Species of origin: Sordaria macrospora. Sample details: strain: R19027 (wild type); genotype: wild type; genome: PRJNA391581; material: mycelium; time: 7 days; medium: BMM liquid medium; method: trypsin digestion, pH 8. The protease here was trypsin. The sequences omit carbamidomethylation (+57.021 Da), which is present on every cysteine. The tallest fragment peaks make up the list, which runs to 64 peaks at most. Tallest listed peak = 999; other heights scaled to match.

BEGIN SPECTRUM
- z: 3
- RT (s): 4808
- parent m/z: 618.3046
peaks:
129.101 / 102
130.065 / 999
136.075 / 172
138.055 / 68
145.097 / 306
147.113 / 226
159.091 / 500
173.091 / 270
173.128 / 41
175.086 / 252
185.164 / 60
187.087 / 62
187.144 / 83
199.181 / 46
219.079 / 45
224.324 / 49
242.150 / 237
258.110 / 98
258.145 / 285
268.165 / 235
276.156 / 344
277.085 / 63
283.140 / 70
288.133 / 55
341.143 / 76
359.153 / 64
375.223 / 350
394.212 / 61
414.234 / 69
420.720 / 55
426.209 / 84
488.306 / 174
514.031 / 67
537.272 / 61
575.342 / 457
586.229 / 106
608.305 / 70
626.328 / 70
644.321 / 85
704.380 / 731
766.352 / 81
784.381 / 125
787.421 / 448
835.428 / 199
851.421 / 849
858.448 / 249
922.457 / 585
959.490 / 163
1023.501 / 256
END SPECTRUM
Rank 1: ATIQETWTAM(+15.99)ESLVEK 99%
Modified residues: oxidation on M10
Formula: C80H129N19O29S
Precursor mass error: -0.2 ppm
Cleavages seen: 13 of 15
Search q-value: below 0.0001
Protein match: NADP-dependent oxidoreductase domain-containing protein (SMACR_04649, A0A8S8ZGR5)
Residues: 253-268
Observed mass: 1851.892 Da
Stretches of unproven order: A1-T2, E5-T6
Identified fragments: 147.113 [y1] | 276.156 [y2] | 375.223 [y3] | 488.306 [y4] | 575.342 [y5] | 704.380 [y6] | 851.421 [y7] | 426.209 [y7^2+] | 922.457 [y8] | 1023.501 [y9] | 784.381 [y13^2+] | 173.091 [b2] | 414.234 [b4] | 644.321 [b6] | 129.101 [y1-H2O] | 258.145 [y2-H2O] | 787.421 [y7-CH4SO] | 394.212 [y7-CH4SO^2+] | 268.165 [b3-H2O] | 145.097 [a2] | 219.079 [AM(+15.99) internal] | 242.150 [IQ internal] | 258.110 [QE internal] | 277.085 [M(+15.99)E internal] | 288.133 [TW internal] | 341.143 [QET-H2O internal] | 359.153 [QET internal] | 159.091 [imm. W]